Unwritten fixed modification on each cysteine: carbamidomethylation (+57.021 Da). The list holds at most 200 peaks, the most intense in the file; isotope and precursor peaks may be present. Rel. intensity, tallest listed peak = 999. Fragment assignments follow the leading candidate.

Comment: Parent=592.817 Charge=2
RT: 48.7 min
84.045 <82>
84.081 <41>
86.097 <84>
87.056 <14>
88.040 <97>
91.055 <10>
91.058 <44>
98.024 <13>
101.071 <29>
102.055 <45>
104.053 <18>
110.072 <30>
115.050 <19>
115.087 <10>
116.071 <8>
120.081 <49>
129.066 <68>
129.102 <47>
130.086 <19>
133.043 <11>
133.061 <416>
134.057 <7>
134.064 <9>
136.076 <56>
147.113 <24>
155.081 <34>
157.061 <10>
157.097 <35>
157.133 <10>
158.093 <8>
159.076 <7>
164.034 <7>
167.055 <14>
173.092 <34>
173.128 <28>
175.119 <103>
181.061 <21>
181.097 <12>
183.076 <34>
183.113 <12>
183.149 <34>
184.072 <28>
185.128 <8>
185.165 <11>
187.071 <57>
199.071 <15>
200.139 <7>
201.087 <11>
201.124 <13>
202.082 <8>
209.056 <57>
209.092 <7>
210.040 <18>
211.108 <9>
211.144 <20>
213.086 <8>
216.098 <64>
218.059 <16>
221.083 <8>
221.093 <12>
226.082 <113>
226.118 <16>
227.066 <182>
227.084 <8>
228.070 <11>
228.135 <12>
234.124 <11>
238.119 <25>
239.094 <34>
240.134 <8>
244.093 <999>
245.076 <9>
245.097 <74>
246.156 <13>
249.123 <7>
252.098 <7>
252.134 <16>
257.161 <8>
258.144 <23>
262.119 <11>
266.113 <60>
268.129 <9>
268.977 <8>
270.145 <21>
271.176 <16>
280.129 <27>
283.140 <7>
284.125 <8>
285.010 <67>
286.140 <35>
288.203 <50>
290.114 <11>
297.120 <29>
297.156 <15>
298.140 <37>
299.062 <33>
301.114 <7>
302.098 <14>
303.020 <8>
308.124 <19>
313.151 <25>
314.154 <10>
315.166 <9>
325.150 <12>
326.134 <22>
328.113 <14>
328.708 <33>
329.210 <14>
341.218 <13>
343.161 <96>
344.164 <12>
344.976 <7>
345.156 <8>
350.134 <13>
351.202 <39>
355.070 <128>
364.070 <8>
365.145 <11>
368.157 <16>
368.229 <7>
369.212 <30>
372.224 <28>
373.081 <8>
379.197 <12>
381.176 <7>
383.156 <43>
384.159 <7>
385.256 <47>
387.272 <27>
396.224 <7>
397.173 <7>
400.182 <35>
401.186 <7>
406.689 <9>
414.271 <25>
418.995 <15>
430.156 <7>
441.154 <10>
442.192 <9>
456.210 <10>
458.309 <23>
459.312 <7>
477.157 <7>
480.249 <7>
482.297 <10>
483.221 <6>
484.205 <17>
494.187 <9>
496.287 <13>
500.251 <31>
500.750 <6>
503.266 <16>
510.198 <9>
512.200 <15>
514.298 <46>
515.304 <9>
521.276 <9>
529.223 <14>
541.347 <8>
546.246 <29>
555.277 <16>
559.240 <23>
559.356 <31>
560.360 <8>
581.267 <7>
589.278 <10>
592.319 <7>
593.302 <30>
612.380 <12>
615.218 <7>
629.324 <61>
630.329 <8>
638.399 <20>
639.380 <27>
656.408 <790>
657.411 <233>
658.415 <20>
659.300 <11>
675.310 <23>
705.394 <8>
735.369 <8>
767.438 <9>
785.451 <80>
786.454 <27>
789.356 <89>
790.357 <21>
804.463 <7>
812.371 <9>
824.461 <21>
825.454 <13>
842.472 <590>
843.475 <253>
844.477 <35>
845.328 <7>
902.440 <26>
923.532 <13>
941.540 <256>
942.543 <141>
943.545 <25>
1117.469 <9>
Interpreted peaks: 175.119 [y1 +R]; 288.203 [y2 +I]; 387.272 [y3 +V]; 458.309 [y4 +A]; 559.356 [y5 +T]; 656.408 [y6 +P]; 328.708 [y6++]; 785.451 [y7 +E]; 842.472 [y8 +G]; 941.540 [y9 +V]; 244.093 [b2 +DQ]; 343.161 [b3 +V]; 400.182 [b4 +G]; 529.223 [b5 +E]; 158.093 [y1-NH3]; 271.176 [y2-NH3]; 541.347 [y5-H2O]; 638.399 [y6-H2O]; 639.380 [y6-NH3]; 767.438 [y7-H2O]; 824.461 [y8-H2O]; 923.532 [y9-H2O]; 226.082 [b2-H2O]; 227.066 [b2-NH3]; 325.150 [b3-H2O]; 326.134 [b3-NH3]; 383.156 [b4-NH3]; 512.200 [b5-NH3]; 88.040 [a1]; 216.098 [a2]; 315.166 [a3]; 129.102 [internal-VG-CO]; 155.081 [internal-TA-H2O]; 157.097 [internal-VG]; 159.076 [internal-GE-CO]; 173.092 [internal-TA]; 187.071 [internal-GE]; 200.139 [internal-QV-CO]; 228.135 [internal-QV]; 252.134 [internal-PTA-H2O]; 266.113 [internal-GEP-H2O]; 268.129 [internal-VGE-H2O]; 270.145 [internal-PTA]; 284.125 [internal-GEP]; 286.140 [internal-VGE]; 369.212 [internal-PTAV]; 482.297 [internal-PTAVI]; 84.045 [immonium E-H2O]; 86.097 [immonium L/I]; 101.071 [immonium Q]; 102.055 [immonium E]; 227.084 [b2-H2O M+1]; 228.070 [b2-NH3 M+1]; 245.097 [b2 M+1]; 329.210 [y6++ M+1]; 344.164 [b3 M+1]; 384.159 [b4-NH3 M+1]; 401.186 [b4 M+1]; 459.312 [y4 M+1]; 560.360 [y5 M+1]; 657.411 [y6 M+1]; 658.415 [y6 M+2]; 786.454 [y7 M+1]; 843.475 [y8 M+1]; 844.477 [y8 M+2]; 942.543 [y9 M+1]; 943.545 [y9 M+2]
Proposed peptides:
- DQVGEPTAVIR (0.99)
Molecular formula: C50H85N15O18 | Calculated mass: 1183.6197 Da | Intensity explained: 65% | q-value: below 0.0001

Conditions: The sample was sourced from Dicentrarchus labrax. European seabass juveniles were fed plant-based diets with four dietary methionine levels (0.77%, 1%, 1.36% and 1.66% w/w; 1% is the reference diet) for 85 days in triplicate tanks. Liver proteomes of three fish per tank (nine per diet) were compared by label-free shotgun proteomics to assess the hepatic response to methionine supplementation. Recorded for this sample: material: liver; time: 85 days of feeding. Cleaved with trypsin. Measured on Q Exactive.